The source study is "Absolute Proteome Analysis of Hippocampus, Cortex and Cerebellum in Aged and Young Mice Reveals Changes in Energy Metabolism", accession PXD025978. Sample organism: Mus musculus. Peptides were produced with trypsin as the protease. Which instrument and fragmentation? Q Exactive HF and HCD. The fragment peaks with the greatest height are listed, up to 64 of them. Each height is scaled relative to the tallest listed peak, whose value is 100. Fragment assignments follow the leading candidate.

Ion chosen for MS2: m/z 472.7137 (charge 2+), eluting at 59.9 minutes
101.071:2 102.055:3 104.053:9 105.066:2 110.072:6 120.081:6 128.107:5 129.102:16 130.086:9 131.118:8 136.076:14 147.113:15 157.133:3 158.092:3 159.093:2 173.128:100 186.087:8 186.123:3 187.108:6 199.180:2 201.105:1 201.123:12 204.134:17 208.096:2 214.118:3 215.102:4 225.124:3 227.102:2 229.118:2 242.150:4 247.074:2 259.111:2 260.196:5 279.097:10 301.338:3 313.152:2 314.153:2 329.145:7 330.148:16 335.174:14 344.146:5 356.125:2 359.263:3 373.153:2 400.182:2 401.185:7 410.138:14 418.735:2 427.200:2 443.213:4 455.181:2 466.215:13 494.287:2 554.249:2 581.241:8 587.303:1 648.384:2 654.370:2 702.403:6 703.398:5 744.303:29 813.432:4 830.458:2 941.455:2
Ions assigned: Imm-M (104.05); y1-H2O+ (129.10); y1-NH3+ (130.09); Imm-Y (136.08); y1+ (147.11); a2+ (173.13); y2-H2O+ (186.12); y2-NH3+ (187.11); b2+ (201.12); y2+ (204.13); DM internal (247.07); YD internal (279.10); y3+ (335.17); YDM internal (410.14); y4+ (466.22); y5+ (581.24); y6+ (744.30)
Potential peptides:
- SIYDMMGK	near certain
PTMs: none | Elemental formula: C40H65N9O13S2 | Share of listed intensity explained: 64% | Backbone bonds with an ion: 6 of 7 | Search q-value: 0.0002 | Protein: A-type potassium channel modulatory protein KCNIP2 (Kcnip2, Q9JJ69) | Location: 207-214 | Protein's organism: Mus musculus